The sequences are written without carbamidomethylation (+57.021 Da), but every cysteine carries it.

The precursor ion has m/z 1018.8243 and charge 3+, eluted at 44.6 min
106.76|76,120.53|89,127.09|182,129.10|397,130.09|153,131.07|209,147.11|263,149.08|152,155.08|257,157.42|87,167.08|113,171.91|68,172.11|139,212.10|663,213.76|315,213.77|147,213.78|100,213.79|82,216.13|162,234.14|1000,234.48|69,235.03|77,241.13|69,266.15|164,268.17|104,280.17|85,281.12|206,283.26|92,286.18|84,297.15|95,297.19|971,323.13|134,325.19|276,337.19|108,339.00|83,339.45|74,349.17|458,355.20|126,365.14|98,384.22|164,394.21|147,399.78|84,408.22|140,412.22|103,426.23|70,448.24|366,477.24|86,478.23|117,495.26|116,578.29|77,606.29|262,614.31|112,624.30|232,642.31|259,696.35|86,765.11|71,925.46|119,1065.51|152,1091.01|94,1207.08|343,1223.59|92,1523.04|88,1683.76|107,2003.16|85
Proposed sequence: GPGLSTEPSVPDAQVSTRPSQSAGNADVN[Deamidated]SK
Posterior probability: 90%
Elemental formula: C125H204N38O51
Monoisotopic mass: 3053.4538 Da
Mass error: -0.9 ppm
Intensity explained: 61%
Cleavages seen: 10 of 30
Source protein: 28S rRNA (cytosine-C(5))-methyltransferase (Nop2, Q922K7)
Position in protein: 641-671
Ions assigned:
106.76|76 [?],120.53|89 [?],127.09|182 [a(2)],129.10|397 [y(1)-H2O],130.09|153 [y(1)-NH3],131.07|209 [?],147.11|263 [y(1)],149.08|152 [?],155.08|257 [b(2)],157.42|87 [?],167.08|113 [?],171.91|68 [?],172.11|139 [?],212.10|663 [b(3)],213.76|315 [?],213.77|147 [?],213.78|100 [?],213.79|82 [?],216.13|162 [y(2)-H2O],234.14|1000 [y(2)],234.48|69 [?],235.03|77 [?],241.13|69 [?],266.15|164 [?],268.17|104 [int(PGL)],280.17|85 [?],281.12|206 [?],283.26|92 [?],286.18|84 [?],297.15|95 [?],297.19|971 [a(4)],323.13|134 [?],325.19|276 [b(4)],337.19|108 [?],339.00|83 [?],339.45|74 [?],349.17|458 [y(3)],355.20|126 [int(PGLS)],365.14|98 [?],384.22|164 [a(5)],394.21|147 [b(5)-H2O],399.78|84 [?],408.22|140 [?],412.22|103 [b(5)],426.23|70 [?],448.24|366 [y(4)],477.24|86 [?],478.23|117 [?],495.26|116 [b(6)-H2O],578.29|77 [?],606.29|262 [?],614.31|112 [a(7)],624.30|232 [b(7)-H2O],642.31|259 [b(7)],696.35|86 [?],765.11|71 [?],925.46|119 [b(10)],1065.51|152 [y(21)^2],1091.01|94 [?],1207.08|343 [y(24)^2],1223.59|92 [?],1523.04|88 [?],1683.76|107 [?],2003.16|85 [?]

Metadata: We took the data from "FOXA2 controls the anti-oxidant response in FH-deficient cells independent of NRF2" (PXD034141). Source organism: Mus musculus. Sample details: strain: Fh1-/- clone 1 cell line; material: cells; genotype: Fh1 knockout; time: 48 hours culture; extract: RIME immunoprecipitation, on-bead tryptic digest. Enzyme: trypsin. Mass spectrometer: Q Exactive HF. Fragmentation method: HCD.